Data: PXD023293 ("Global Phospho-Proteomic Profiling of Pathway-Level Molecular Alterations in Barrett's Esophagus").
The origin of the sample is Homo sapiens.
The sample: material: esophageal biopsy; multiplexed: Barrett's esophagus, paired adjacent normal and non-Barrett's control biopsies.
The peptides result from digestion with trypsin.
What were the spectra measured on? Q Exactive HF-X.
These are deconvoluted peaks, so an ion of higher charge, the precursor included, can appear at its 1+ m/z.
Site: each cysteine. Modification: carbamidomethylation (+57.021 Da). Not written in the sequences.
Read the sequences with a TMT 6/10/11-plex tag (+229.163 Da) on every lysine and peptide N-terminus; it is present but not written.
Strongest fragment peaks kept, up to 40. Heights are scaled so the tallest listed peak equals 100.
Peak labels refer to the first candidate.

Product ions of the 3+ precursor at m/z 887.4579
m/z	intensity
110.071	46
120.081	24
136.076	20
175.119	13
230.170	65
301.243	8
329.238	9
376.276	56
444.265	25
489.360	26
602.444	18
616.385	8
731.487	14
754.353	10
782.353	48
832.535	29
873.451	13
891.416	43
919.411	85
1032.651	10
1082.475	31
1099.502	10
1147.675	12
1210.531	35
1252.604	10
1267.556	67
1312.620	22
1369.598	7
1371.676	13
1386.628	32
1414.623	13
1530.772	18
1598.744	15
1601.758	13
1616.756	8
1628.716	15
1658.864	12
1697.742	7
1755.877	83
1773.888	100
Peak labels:
mz,ion
376.28,y1 +K
489.36,y2 +L
602.44,y3 +L
731.49,y4 +E
832.54,y5 +T
1032.65,y7 +SI
1147.68,y8 +D
782.35,b4
919.41,b5 +H
1082.48,b6 +Y
1210.53,b7 +Q
1267.56,b8 +G
1414.62,b9 +F
1628.72,b11 +VD
1697.74,b12-H2O
754.35,a4
891.42,a5
1386.63,a9
110.07,Imm-H
120.08,Imm-F
136.08,Imm-Y
230.17,whole tag
Rank 1: MCNFHYQGFVDSITELLK
Assignment confidence: 99%
Chemical formula: C115[13C]8H188N26[15N]2O33S2
Theoretical neutral mass: 2659.3544 Da
Precursor error: -1.0 ppm
Intensity explained: 64%
Bonds covered: 13 of 17
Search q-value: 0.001
Source protein: Exocyst complex component 6B (EXOC6B, Q9Y2D4)
Location: 67-84
Species: Homo sapiens
Precursor neutral mass: 2659.352 Da
Stretches of unproven order: M1-F4, S12-I13